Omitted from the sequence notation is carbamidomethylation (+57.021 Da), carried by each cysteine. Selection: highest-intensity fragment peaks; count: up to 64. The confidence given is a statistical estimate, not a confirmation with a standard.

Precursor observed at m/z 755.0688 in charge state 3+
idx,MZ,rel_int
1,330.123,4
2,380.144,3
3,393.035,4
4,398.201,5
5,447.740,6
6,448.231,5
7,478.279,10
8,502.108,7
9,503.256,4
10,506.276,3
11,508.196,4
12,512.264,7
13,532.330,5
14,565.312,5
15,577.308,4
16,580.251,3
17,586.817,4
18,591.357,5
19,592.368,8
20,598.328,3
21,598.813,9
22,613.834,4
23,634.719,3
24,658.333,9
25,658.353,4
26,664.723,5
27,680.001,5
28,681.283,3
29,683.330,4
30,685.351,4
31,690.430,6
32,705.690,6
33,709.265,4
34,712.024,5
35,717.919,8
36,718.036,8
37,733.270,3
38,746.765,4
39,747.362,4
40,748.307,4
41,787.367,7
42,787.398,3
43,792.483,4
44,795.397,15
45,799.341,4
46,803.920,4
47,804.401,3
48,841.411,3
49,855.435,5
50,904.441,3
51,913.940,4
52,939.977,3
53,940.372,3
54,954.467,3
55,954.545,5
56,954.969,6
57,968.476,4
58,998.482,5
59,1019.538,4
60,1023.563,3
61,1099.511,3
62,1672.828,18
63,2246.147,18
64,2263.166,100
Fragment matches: 658.333 (y6); 795.397 (y7 +H); 398.201 (y7²⁺); 447.740 (y8²⁺ +V); 787.367 (y14²⁺); 1672.828 (y15 +V); 478.279 (b4); 591.357 (b5 +L); 690.430 (b6 +V); 954.545 (b8 +TY); 685.351 (b12²⁺); 503.256 (y9-NH3²⁺); 577.308 (b10-NH3²⁺); 2263.166 (prec); 380.144 (internal TYD)
Proposed sequence: ILNHLVTYDTAQVHDDAPLK
Certainty: 90%
PTMs: none; Monoisotopic mass: 2262.1644 Da; Precursor error: +8.9 ppm; Matched intensity: 46%; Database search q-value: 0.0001; Source protein: Vitellogenin (LOC115192166, A0A674F724); Residues: 309-328

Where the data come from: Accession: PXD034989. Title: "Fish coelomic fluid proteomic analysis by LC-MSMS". The proteins were cleaved with trypsin. Instrument of acquisition: timsTOF Pro.